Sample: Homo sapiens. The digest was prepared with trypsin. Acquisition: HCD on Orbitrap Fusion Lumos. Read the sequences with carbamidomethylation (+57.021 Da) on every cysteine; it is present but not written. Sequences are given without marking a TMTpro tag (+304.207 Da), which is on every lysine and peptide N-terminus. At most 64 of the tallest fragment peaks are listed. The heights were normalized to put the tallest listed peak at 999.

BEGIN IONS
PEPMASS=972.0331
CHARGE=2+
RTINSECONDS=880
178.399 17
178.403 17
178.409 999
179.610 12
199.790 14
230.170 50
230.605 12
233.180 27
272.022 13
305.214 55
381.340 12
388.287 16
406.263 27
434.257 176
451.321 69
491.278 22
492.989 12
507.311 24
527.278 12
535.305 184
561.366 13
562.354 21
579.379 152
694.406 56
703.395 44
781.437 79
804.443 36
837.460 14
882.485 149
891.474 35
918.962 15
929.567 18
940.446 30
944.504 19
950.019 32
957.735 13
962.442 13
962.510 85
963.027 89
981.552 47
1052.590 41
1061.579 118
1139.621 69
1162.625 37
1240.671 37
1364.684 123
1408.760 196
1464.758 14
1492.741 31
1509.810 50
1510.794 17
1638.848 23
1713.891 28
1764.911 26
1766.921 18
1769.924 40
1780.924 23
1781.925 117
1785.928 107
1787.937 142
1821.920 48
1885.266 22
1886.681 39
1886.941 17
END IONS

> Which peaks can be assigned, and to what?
{"451.321": "y1 +K", "579.379": "y2 +Q", "694.406": "y3 +D", "781.437": "y4 +S", "882.485": "y5 +T", "981.552": "y6 +V", "491.278": "y6^2+", "1052.590": "y7 +A", "1139.621": "y8 +S", "1240.671": "y9 +T", "1408.760": "y11 +PA", "1509.810": "y12 +T", "434.257": "b1 +E", "535.305": "b2 +T", "703.395": "b4 +PA", "804.443": "b5 +T", "891.474": "b6 +S", "962.510": "b7 +A", "1061.579": "b8 +V", "1162.625": "b9 +T", "1364.684": "b11 +SD", "1492.741": "b12 +Q", "561.366": "y2-H2O", "562.354": "y2-NH3", "944.504": "b7-H2O", "406.263": "a1", "507.311": "a2", "1464.758": "a12", "963.027": "prec-H2O^2+", "305.214": "intact tag"}

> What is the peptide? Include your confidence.
* ETPATSAVTSDQK - almost certain

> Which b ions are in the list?
b1, b2, b4, b5, b6, b7, b8, b9, b11 and b12.

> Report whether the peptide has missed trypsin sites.
Missed sites: 0.